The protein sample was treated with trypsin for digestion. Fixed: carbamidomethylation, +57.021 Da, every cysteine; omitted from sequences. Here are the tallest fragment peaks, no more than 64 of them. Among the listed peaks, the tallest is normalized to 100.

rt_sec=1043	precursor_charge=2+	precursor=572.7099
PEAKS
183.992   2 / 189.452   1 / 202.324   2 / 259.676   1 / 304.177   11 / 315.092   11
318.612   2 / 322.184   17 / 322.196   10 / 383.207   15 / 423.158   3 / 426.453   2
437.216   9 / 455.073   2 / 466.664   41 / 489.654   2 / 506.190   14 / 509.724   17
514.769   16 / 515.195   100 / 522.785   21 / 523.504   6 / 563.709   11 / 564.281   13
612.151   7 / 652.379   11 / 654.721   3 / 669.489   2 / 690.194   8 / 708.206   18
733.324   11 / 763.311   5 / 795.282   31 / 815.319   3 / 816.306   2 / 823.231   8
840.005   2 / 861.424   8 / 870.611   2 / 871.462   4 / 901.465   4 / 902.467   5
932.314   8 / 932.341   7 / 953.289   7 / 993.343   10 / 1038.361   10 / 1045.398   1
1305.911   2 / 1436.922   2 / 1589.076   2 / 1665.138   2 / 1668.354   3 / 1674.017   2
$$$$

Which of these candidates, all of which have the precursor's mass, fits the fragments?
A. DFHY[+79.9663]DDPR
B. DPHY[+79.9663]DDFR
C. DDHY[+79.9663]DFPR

Answer: B

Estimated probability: 0.99
Assignments: 304.177 (y2-18), 322.184 (y2), 437.216 (y3), 466.664 (y6^2), 506.190 (y7-18^2), 515.195 (y7^2), 563.709 (prec-18^2), 690.194 (b5-18), 708.206 (b5), 795.282 (y5), 823.231 (b6), 932.341 (y6)